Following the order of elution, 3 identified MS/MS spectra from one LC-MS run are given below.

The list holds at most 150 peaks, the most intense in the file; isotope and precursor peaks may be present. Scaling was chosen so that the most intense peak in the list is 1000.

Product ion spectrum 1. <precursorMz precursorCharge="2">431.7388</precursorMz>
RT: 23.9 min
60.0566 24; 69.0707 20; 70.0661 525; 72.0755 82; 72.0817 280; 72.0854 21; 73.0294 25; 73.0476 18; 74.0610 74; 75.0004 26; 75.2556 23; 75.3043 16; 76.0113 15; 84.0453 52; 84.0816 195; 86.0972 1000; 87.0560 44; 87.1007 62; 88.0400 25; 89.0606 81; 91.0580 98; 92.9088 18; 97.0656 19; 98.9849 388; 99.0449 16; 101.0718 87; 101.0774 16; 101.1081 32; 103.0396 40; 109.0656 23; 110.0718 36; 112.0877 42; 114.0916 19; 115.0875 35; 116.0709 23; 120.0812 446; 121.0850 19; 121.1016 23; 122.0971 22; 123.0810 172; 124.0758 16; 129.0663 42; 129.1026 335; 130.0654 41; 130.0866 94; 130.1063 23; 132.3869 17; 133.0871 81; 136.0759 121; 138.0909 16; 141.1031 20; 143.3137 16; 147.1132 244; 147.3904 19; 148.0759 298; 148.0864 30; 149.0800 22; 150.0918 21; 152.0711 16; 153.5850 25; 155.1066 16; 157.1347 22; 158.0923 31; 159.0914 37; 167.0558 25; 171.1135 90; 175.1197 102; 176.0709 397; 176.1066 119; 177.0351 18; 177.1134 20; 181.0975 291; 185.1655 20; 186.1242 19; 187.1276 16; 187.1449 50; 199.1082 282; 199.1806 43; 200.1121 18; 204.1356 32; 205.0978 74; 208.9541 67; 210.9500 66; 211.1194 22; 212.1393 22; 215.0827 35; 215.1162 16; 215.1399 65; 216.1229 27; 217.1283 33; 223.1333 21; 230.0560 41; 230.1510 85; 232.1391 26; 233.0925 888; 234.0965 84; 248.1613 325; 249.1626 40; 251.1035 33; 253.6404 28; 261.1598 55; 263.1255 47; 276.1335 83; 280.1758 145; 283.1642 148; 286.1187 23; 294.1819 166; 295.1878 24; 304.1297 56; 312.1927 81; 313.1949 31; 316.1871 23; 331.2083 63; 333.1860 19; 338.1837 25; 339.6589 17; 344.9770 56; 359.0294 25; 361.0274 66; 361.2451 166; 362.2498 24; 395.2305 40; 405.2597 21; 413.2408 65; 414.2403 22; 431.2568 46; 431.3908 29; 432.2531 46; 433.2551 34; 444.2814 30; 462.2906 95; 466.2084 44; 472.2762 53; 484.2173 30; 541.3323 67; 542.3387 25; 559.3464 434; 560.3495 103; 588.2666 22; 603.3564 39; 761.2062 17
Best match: [Formyl]-FGAPTITK
Assignment confidence: good
Lower-ranked matches: none in contention
PTMs: formylation on the N-terminus
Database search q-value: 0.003
Measured neutral mass: 861.463 Da
Identified fragments:
ion	m/z
y1	147.11
y2	248.16
y3	361.25
y4	462.29
y5	559.35
y5++	280.18
b1	176.07
b2	233.09
b3	304.13
y1-H2O	129.10
y1-NH3	130.09
y2-H2O	230.15
y4-H2O	444.28
y5-H2O	541.33
b2-H2O	215.08
b3-H2O	286.12
b5-H2O	484.22
a1	148.08
a2	205.10
a3	276.13
internal GA-CO	101.07
internal GA	129.07
internal PT-CO	171.11
internal PT-H2O	181.10
internal TI-CO	187.14
internal PT	199.11
internal TI	215.14
internal PTI-H2O	294.18
internal PTI	312.19
internal TIT	316.19
internal PTIT	413.24
Imm-P	70.07
Imm-T	74.06
Imm-K-NH3	84.08
Imm-L/I	86.10
Imm-K	101.11
Imm-F	120.08
Imm-L/I M+1	87.10
Imm-F M+1	121.09
y1-H2O M+1	130.11
a1 M+1	149.08
internal PT M+1	200.11
b2 M+1	234.10
y2 M+1	249.16
internal PTI-H2O M+1	295.19
internal PTI M+1	313.19
y3 M+1	362.25
internal PTIT M+1	414.24
y5-H2O M+1	542.34
y5 M+1	560.35

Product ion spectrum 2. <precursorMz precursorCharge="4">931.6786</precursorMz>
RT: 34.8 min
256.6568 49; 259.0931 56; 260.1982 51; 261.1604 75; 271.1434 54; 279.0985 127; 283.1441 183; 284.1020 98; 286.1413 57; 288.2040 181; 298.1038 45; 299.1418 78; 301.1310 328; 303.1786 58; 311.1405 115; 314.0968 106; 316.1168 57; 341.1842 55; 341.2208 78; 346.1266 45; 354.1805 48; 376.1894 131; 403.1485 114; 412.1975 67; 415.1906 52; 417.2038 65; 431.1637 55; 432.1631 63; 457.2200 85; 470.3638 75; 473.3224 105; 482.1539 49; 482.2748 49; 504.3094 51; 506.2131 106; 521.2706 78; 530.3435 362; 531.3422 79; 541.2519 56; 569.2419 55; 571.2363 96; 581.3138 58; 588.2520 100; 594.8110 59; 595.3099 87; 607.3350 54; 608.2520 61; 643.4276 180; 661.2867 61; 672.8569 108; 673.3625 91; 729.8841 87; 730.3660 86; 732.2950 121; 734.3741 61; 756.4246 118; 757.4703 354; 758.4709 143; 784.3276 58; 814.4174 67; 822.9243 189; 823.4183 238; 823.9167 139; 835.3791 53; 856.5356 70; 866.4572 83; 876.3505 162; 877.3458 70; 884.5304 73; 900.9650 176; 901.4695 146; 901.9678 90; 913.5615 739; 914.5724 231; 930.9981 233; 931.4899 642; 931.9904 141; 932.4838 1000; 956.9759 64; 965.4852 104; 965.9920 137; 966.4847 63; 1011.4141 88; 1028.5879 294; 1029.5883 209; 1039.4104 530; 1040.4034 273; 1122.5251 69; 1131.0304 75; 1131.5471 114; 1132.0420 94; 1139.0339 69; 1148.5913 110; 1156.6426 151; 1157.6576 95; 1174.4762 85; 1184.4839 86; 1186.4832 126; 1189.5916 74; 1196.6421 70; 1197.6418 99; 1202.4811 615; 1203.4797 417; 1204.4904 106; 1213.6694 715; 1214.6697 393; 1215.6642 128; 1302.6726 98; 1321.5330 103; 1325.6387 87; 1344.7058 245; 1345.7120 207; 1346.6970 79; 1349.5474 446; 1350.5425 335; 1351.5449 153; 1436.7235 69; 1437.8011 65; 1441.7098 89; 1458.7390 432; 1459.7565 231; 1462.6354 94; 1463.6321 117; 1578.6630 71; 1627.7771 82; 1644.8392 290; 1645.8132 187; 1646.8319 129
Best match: YDQTSHSGYYFIDSEEGVWNMGQDGVNLGGKIR at M+1
Assignment confidence: firm
Lower-ranked matches: none in contention
PTMs: none
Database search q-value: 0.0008
Measured neutral mass: 3722.685 Da (M+1 peak)
Identified fragments:
ion	m/z
y2	288.20
y4	473.32
y5	530.34
y6	643.43
y7	757.47
y8	856.54
y9	913.56
y10	1028.59
y11	1156.64
y12	1213.67
y12++	607.34
y13	1344.71
y13++	672.86
y14	1458.74
y14++	729.88
y15	1644.84
y15++	822.92
y17++	900.97
y18++	965.49
y21++	1131.03
b2	279.10
b6	732.30
b8	876.35
b9	1039.41
b10	1202.48
b11	1349.55
b12	1462.64
y12-NH3	1196.64
y14-NH3	1441.71
y15-NH3++	814.42
y18-NH3++	956.98
y21-NH3++	1122.53
b10-H2O	1184.48
a9	1011.41
a10	1174.48
internal EE	259.09
internal FI	261.16
internal GVN	271.14
internal YF-CO	283.14
internal EGV	286.14
internal EEG-H2O	298.10
internal WN	301.13
internal YF	311.14
internal EEG	316.12
internal SEE	346.13
internal FID	376.19
internal SEEG	403.15
internal GVWN	457.22
y5 M+1	531.34
y13++ M+1	673.36
y7 M+1	758.47
y17++ M+1	901.47
y17++ M+2	901.97
y9 M+1	914.57
y18++ M+1	965.99
y10 M+1	1029.59
y12-NH3 M+1	1197.64
b10 M+1	1203.48
b10 M+2	1204.49
y12 M+1	1214.67
y12 M+2	1215.66
y13 M+1	1345.71
b11 M+1	1350.54
b11 M+2	1351.54
b12 M+1	1463.63

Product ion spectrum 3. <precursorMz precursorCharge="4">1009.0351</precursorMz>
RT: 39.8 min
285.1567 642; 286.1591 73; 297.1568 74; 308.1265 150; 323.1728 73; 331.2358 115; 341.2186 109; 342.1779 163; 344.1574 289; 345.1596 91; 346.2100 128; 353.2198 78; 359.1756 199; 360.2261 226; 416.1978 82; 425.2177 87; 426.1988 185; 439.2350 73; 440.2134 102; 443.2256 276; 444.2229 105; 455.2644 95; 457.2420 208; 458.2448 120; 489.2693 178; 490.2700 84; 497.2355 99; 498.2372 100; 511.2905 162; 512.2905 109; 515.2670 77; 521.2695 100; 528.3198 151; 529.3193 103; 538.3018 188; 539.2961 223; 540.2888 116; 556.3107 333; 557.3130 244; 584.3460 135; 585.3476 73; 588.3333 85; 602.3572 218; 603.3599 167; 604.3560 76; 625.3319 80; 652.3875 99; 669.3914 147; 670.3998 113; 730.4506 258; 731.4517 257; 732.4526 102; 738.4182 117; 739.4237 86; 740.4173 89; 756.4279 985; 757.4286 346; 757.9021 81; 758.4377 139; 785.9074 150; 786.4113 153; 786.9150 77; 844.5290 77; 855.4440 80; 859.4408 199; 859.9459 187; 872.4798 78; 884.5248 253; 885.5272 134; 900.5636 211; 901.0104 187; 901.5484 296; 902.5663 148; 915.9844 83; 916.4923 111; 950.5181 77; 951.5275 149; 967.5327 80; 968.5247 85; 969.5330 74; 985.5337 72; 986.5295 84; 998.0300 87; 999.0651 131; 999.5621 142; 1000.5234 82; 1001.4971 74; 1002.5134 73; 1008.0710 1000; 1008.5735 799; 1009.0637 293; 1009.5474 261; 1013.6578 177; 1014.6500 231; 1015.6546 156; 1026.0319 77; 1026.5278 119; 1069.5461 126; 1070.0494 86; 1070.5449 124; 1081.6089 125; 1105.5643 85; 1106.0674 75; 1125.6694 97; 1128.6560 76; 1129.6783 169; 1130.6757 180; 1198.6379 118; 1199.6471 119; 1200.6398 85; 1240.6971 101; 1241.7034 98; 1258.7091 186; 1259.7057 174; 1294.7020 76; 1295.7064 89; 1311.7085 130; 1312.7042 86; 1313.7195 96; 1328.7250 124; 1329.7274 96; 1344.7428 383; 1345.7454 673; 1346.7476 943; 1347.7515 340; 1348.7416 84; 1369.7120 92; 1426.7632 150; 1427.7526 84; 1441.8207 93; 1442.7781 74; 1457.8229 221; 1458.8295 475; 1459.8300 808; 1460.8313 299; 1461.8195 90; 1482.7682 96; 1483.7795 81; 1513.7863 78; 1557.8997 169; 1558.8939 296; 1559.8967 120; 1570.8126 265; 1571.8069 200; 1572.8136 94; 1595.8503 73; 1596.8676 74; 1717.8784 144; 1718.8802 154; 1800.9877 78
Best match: GNIMVDLNNERLLINLASGYLFGSGEDQLKPAGAEALK at M+2
Assignment confidence: good
Lower-ranked matches: none in contention
PTMs: none
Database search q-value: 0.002
Measured neutral mass: 4032.111 Da (M+2 peak)
Identified fragments:
ion	m/z
y3	331.24
y6	588.33
y8	756.43
y9	884.52
y11	1125.67
y12	1240.70
y14	1426.76
y15	1513.79
y16	1570.81
y16++	785.91
y17	1717.88
y17++	859.44
y18++	915.98
y20++	1026.03
y21++	1069.55
b3	285.16
b4	416.20
b5	515.27
b12	1369.71
b13	1482.77
b14	1595.85
b15++	855.44
y8-H2O	738.42
b5-NH3	498.24
internal PAGA	297.16
internal SGY	308.13
internal LIN	341.22
internal LNN	342.18
internal NIM	359.18
internal PAGAE	426.20
internal NIMV	458.24
internal PAGAEA	497.24
b3 M+1	286.16
y8-H2O M+1	739.42
y8 M+1	757.43
y8 M+2	758.44
y16++ M+1	786.41
y16++ M+2	786.92
y17++ M+1	859.95
y9 M+1	885.53
y18++ M+1	916.49
y20++ M+1	1026.53
y21++ M+1	1070.05
y21++ M+2	1070.54
y12 M+1	1241.70
b13 M+1	1483.78
y16 M+1	1571.81
y16 M+2	1572.81
y17 M+1	1718.88

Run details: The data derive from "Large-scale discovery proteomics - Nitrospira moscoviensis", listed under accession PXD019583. Source species: Nitrospira moscoviensis. The sample: strain: M-1; genome: NZ_CP011801.1; material: cells; medium: NOB mineral salts medium with nitrite; setting: membrane bioreactor, steady state; extract: membrane protein fraction (DDM solubilised). Proteolysis: trypsin. The mass spectrometer was Q Exactive.